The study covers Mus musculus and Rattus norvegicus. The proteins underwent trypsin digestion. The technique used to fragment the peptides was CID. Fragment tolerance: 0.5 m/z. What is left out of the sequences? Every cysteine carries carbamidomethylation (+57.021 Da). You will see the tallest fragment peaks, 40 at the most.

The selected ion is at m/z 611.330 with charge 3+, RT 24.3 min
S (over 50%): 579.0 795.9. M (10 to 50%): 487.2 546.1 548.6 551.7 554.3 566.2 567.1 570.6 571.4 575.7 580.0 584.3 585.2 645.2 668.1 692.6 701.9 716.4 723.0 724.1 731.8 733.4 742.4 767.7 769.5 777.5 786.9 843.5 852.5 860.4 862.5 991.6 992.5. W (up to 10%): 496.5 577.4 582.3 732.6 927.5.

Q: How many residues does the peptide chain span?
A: The peptide has 18 residues.

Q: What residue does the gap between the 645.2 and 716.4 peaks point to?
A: The separation is 71.2, consistent with alanine (A) at residue mass 71.0.

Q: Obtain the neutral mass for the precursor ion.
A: 1830.968 Da. Working: subtract the proton mass 1.00728 from the m/z, then multiply by 3.

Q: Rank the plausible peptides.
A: KLSTPSKTEGSAVQAEAK (secure, 99%)

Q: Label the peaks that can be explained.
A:
546.1: y11++ or y5
645.2: y6
701.9: y14++
716.4: y7
742.4: b7
795.9: y16++
843.5: b8 or b17++
852.5: y17++
860.4: y9

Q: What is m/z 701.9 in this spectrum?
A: The ion at m/z 701.9 is y14++, corresponding to the last 14 residues (PSKTEGSAVQAEAK), charge 2+.

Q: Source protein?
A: Arf-GAP with GTPase, ANK repeat and PH domain-containing protein 2 (Agap2, Q3UHD9, Mus musculus), residues 831 to 848; it is shared, with other genes numbering 1.

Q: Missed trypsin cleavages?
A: 2, located after K1 and K7.